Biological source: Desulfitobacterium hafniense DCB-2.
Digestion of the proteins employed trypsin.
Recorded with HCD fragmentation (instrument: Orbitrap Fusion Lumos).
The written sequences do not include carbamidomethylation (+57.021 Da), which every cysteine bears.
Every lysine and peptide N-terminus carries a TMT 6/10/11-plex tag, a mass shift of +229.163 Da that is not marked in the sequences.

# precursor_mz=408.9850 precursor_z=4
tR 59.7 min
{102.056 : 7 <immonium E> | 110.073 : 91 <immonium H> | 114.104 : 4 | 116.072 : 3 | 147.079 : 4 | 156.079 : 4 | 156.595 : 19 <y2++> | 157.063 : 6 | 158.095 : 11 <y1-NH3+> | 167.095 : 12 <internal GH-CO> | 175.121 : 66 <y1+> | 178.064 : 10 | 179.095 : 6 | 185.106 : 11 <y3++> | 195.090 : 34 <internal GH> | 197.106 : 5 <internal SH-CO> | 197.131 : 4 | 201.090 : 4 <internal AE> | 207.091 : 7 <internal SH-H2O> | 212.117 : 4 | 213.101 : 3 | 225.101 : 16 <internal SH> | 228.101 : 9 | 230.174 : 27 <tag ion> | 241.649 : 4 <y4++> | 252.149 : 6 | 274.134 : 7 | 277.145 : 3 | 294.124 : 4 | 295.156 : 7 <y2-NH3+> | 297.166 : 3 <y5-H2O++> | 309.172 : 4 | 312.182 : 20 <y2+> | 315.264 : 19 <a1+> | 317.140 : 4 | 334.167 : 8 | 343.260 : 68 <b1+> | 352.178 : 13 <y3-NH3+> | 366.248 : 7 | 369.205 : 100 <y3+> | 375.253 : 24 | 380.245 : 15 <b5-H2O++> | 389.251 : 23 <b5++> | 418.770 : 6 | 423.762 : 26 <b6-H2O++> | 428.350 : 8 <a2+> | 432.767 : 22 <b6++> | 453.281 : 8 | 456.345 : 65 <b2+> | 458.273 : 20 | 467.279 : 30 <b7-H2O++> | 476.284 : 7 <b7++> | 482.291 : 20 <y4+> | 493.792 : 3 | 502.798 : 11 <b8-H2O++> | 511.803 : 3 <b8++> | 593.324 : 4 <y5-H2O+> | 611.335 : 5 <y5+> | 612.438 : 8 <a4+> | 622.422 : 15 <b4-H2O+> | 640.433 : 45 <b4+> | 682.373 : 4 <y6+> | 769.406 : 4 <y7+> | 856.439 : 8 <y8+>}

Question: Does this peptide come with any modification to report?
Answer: None to report.

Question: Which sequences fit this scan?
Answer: LIPSHSSAEIGHR
Chance of being right: 0.99
Competing matches: none close